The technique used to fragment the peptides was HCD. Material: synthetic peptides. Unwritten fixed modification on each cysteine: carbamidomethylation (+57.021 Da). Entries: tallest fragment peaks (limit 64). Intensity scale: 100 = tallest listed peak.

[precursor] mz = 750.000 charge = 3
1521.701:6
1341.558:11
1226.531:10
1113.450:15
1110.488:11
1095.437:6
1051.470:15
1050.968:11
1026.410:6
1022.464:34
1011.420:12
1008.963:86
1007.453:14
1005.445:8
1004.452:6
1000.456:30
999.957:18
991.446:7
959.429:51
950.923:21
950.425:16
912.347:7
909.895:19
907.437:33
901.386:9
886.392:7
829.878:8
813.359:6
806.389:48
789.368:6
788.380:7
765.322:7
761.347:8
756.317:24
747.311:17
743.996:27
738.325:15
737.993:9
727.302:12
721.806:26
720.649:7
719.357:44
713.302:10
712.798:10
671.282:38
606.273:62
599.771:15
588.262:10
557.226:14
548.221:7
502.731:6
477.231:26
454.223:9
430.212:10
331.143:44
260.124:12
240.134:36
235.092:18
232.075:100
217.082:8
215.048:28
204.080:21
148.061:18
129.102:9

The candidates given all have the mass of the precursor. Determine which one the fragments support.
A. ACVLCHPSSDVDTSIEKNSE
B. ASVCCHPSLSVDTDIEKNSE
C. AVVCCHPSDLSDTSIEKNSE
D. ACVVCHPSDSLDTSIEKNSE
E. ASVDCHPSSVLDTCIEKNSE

ACVVCHPSDSLDTSIEKNSE, listed as D. b and y ions with a match: 22 for A, 11 for B, 25 for C, 31 for D and 10 for E.

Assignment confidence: confident
Annotated peaks:
y1 148.061
a2 204.080
y2-18 217.082
b2 232.075
y2 235.092
b3 331.143
b4 430.212
y8^2+ 454.223
y4 477.231
y9-18^2+ 502.731
b10-18^2+ 548.221
b10^2+ 557.226
y5-18 588.262
y5 606.273
b12^2+ 671.282
b13-18^2+ 712.798
b13-18^2+ iso1 713.302
y6 719.357
b13^2+ 721.806
b6 727.302
prec-18^3+ 743.996
b14-18^2+ 756.317
y14^2+ 761.347
b14^2+ 765.322
y7-18 788.380
y7-17 789.368
y7 806.389
y15^2+ 829.878
b16^2+ 886.392
y16-17^2+ 901.386
y8 907.437
y16^2+ 909.895
b17^2+ 950.425
y17-17^2+ 950.923
y17^2+ 959.429
y18-18^2+ 999.957
y18-17^2+ 1000.456
y9-18 1004.452
y9-17 1005.445
b18^2+ 1007.453
y18^2+ 1008.963
y9 1022.464
b9 1026.410
b19^2+ 1050.968
b19^2+ iso1 1051.470
b10-18 1095.437
b10 1113.450
b11 1226.531
b12 1341.558
y14 1521.701